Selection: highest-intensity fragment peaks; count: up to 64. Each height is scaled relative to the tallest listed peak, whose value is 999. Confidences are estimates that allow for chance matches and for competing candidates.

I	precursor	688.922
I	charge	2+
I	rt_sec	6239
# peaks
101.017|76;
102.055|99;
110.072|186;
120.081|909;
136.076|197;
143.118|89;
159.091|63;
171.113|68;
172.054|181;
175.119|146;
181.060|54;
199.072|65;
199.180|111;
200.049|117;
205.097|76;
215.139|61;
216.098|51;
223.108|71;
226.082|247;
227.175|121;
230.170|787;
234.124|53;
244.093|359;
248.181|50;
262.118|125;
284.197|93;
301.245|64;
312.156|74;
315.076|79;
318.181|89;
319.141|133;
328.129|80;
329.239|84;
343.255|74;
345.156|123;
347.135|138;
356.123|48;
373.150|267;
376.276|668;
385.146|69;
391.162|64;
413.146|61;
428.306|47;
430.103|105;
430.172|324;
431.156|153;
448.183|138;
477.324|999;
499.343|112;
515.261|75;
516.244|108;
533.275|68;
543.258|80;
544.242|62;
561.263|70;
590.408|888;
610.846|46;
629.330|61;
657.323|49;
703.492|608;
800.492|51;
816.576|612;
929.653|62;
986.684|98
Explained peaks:
* 376.276 = y(1) +K[+229.1629]
* 477.324 = y(2) +T
* 590.408 = y(3) +L
* 703.492 = y(4) +L
* 816.576 = y(5) +L
* 929.653 = y(6) +I
* 986.684 = y(7) +G
* 244.093 = b(2) +EN
* 391.162 = b(3) +F
* 448.183 = b(4) +G
* 561.263 = b(5) +I
* 226.082 = b(2)-H2O
* 373.150 = b(3)-H2O
* 430.172 = b(4)-H2O
* 431.156 = b(4)-NH3
* 543.258 = b(5)-H2O
* 544.242 = b(5)-NH3
* 657.323 = b(6)-NH3
* 102.055 = a(1)
* 216.098 = a(2)
* 533.275 = a(5)
* 143.118 = int. GI-CO
* 171.113 = int. GI
* 199.180 = int. IL-CO
* 205.097 = int. FG
* 215.139 = int. LT
* 227.175 = int. IL
* 234.124 = int. NF-CO
* 262.118 = int. NF
* 284.197 = int. GIL
* 318.181 = int. FGI
* 319.141 = int. NFG
* 120.081 = imm F
* 230.170 = whole tag
Interpretation: ENFGILLLTK[+229.1629] 0.99
PTMs: a TMT 6/10/11-plex tag on K10
Matched intensity: 76%
Backbone bonds with an ion: 8 of 9
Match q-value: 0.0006
Measured neutral mass: 1375.829 Da

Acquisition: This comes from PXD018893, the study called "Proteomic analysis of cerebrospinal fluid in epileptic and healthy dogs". Sample source (organism): Canis lupus familiaris. Experimental condition: material: cerebrospinal fluid. Proteins were subjected to digestion with trypsin. The peptides were measured on Q Exactive Plus.